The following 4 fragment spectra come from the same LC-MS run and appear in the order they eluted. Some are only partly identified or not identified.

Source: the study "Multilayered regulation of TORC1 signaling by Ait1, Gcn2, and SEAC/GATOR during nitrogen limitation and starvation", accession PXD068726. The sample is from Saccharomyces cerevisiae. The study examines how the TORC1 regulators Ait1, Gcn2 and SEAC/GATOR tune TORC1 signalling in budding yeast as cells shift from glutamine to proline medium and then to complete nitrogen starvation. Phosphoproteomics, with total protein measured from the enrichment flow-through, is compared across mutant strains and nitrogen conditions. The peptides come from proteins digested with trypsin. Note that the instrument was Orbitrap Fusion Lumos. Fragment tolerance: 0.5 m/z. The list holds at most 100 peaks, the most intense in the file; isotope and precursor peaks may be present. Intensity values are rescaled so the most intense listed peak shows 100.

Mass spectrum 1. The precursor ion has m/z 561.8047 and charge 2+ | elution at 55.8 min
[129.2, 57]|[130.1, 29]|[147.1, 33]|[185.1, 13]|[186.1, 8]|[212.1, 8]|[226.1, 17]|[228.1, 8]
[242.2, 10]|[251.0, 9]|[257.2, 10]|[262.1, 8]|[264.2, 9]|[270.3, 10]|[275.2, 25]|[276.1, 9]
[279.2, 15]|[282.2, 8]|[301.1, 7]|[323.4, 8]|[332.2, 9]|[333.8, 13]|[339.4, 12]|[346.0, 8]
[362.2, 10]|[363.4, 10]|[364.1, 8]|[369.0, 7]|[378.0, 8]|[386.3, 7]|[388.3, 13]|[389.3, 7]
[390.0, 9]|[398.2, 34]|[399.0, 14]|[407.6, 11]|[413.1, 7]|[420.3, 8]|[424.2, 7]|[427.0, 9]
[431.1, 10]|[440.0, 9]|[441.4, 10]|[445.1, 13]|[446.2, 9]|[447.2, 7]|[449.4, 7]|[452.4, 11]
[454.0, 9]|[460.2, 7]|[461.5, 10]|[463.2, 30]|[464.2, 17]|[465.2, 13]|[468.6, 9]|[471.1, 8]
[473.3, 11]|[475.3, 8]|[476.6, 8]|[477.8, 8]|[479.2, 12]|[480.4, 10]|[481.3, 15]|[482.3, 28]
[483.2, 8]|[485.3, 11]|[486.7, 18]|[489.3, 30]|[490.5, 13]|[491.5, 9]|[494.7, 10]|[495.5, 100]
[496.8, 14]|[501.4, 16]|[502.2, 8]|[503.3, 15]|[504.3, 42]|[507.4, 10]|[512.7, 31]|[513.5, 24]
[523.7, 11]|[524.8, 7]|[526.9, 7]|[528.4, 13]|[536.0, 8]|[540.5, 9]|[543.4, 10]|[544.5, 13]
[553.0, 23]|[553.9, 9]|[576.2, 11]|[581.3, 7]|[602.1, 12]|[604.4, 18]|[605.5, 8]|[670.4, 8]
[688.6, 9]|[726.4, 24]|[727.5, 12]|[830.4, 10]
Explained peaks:
  129.2 y(1)-H2O
  147.1 y(1)
  212.1 b(2)-H2O
  257.2 y(2)-H2O
  275.2 y(2)
  369.0 a(3)
  388.3 y(3)
  398.2 y(7)-H3PO4^2+
  501.4 y(4)
  512.7 parent-H3PO4^2+
  553.0 parent-H2O^2+
  726.4 y(6)
  727.5 y(6) M+1
  830.4 b(7)-H2O
Peptide call: QTS[Phospho]PQLLKK
Estimated probability: 0.90
Runners-up: QT[Phospho]SPQLLKK (0.05)
Same sequence; the site is what is uncertain.
Protein: Protein BIG1 (BIG1, P38813)

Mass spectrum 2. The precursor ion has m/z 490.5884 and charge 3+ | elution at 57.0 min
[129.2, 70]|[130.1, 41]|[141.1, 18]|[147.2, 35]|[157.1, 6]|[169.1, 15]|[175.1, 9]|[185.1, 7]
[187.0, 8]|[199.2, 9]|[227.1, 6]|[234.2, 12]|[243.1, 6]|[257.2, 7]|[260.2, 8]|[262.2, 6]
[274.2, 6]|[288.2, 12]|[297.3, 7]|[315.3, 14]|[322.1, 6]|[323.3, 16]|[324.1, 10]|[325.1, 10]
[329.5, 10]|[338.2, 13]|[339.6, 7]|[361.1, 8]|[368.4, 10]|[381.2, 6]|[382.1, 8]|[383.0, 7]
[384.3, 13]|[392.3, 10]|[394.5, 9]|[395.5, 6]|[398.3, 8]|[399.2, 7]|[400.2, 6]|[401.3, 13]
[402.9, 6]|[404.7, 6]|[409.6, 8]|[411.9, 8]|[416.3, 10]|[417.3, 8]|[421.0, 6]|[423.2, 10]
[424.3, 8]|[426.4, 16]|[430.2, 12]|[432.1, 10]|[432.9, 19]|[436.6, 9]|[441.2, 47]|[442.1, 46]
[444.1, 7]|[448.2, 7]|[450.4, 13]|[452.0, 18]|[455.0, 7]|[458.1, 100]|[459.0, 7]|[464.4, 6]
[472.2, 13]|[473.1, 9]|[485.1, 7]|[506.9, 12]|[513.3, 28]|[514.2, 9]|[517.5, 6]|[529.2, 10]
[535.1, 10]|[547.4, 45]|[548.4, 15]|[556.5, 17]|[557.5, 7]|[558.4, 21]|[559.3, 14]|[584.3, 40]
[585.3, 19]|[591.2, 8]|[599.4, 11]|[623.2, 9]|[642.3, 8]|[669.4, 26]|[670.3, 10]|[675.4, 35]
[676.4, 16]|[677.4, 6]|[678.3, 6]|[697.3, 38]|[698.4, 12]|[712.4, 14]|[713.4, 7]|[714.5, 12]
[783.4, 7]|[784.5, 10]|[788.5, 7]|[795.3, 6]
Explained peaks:
  129.2 a(1) or y(1)-H2O
  147.2 y(1)
  257.2 b(5)-H3PO4^2+
  260.2 y(2)
  315.3 b(3)
  361.1 y(3)
  384.3 b(4)-H3PO4
  398.3 b(7)^2+
  430.2 y(8)^2+
  458.1 parent-H3PO4^3+
  513.3 b(5)-H3PO4
  514.2 b(5)-H3PO4 M+1
  547.4 y(5)
  548.4 y(5) M+1
  584.3 b(6)-H3PO4
  585.3 b(6)-H3PO4 M+1
  675.4 y(6)
  676.4 y(6) M+1
  697.3 b(7)-H3PO4
  698.4 b(7)-H3PO4 M+1
  788.5 y(7)
  795.3 b(7)
Peptide call: RSAS[Phospho]EAIKGETLK
Estimated probability: 0.75
Runners-up: RS[Phospho]ASEAIKGETLK (0.20)
Same sequence; the site is what is uncertain.
Protein: BEM1-interacting protein 2 (BOI2, P39969)

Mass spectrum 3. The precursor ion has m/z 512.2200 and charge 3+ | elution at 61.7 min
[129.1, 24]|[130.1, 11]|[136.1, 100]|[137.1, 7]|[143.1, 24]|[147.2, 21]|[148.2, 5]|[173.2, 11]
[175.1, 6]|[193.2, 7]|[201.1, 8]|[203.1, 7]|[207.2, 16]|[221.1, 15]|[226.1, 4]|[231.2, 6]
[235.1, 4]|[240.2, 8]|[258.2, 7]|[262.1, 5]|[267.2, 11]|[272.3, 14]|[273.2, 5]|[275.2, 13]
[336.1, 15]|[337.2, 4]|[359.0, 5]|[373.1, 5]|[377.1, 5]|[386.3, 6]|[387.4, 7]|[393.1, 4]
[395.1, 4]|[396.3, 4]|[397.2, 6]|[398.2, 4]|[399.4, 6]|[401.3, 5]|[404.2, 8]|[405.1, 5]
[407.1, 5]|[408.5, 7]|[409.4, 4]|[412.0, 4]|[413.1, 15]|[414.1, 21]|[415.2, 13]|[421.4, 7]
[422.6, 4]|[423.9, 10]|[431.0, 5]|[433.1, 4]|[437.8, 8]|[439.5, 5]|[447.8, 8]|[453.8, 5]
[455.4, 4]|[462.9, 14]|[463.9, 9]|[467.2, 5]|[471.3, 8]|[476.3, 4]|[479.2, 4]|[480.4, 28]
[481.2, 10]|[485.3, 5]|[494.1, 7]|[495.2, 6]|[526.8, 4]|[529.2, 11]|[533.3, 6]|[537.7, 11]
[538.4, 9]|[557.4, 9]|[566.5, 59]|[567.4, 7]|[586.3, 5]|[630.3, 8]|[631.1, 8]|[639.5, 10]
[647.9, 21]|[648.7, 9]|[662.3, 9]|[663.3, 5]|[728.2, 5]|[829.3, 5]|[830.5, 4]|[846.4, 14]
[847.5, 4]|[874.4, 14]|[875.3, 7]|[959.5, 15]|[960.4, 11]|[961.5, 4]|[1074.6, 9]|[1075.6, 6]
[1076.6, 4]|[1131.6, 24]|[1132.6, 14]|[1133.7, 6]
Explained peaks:
  129.1 y(1)-H2O
  136.1 Imm-Y
  143.1 b(2)
  147.2 y(1)
  267.2 y(4)^2+
  275.2 y(2)
  404.2 y(3)
  423.9 y(7)-H3PO4^2+
  480.4 y(8)-H3PO4^2+
  529.2 y(8)^2+
  533.3 y(4)
  537.7 y(9)-H3PO4^2+
  557.4 b(10)-H2O^2+
  566.5 b(10)^2+
  647.9 y(11)-H3PO4^2+
  662.3 y(5)
  846.4 y(7)-H3PO4
  847.5 y(7)-H3PO4 M+1
  959.5 y(8)-H3PO4
  960.4 y(8)-H3PO4 M+1
  1074.6 y(9)-H3PO4
  1075.6 y(9)-H3PO4 M+1
  1131.6 b(10) or y(10)-H3PO4
Peptide call: AAYGDIS[Phospho]DEEEKK
Estimated probability: 0.99
Runners-up: nothing close
Protein: ISWI chromatin-remodeling complex ATPase ISW1 (ISW1, P38144)

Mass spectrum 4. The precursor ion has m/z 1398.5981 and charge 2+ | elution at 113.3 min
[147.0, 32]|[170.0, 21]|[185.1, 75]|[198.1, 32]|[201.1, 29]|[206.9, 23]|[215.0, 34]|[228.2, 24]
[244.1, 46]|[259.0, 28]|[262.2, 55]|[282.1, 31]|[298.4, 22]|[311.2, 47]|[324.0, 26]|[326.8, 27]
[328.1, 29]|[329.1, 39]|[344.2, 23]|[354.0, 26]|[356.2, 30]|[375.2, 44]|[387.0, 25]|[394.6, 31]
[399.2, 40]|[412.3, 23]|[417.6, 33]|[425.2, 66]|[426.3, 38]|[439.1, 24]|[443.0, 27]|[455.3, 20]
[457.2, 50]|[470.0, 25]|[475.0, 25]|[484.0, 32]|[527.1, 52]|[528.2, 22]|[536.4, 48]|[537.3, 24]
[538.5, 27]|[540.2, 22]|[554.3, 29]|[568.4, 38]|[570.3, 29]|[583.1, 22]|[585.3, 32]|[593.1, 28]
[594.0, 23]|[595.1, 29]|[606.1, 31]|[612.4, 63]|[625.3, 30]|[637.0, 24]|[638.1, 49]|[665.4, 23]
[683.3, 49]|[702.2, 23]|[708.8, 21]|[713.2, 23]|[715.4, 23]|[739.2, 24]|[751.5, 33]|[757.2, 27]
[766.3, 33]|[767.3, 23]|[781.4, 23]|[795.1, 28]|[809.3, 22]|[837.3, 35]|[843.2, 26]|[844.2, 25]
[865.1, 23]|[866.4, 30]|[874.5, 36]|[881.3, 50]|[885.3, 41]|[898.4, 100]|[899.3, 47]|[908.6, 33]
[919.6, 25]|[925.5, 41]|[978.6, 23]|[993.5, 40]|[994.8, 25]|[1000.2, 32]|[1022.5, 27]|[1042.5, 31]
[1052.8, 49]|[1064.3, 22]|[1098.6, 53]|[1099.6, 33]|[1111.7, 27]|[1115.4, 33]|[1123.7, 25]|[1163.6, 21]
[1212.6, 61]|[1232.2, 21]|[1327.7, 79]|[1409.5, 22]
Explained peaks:
  147.0 y(1)
  228.2 b(3)
  262.2 y(2)
  311.2 b(4)-H2O
  329.1 b(4)
  412.3 b(5)-H2O
  425.2 y(3)
  554.3 y(4)
  683.3 y(5)
  715.4 b(8)
  898.4 y(7)
  899.3 y(7) M+1
  1042.5 b(11)-H3PO4
  1098.6 y(9)
  1099.6 y(9) M+1
  1212.6 y(10)
Peptide call: GGITTGDIS[Phospho]EEETVDNSINTEEYDK
Estimated probability: 0.70
Runners-up: GGITTGDISEEET[Phospho]VDNSINTEEYDK (0.20); GGITT[Phospho]GDISEEETVDNSINTEEYDK (0.05)
Same sequence; the site is what is uncertain.
Protein: Golgin IMH1 (IMH1, Q06704)